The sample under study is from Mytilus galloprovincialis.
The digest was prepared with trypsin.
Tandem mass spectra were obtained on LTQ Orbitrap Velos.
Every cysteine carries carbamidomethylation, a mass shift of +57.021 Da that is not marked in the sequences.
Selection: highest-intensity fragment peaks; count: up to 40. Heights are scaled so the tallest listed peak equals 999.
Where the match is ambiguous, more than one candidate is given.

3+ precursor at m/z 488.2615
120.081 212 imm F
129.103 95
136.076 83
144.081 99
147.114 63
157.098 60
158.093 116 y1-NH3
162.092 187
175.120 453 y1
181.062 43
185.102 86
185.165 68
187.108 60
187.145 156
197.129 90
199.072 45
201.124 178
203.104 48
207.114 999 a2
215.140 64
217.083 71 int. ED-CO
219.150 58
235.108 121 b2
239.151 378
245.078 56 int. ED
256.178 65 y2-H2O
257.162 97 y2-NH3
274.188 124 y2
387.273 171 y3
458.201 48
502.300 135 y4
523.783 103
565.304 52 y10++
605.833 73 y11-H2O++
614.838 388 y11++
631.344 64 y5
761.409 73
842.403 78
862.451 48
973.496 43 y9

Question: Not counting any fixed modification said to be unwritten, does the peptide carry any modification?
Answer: Modifications to report: none.

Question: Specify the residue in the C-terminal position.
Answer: Arginine, i.e. R.

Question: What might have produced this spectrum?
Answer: SFVRPSGTEDIVR - firm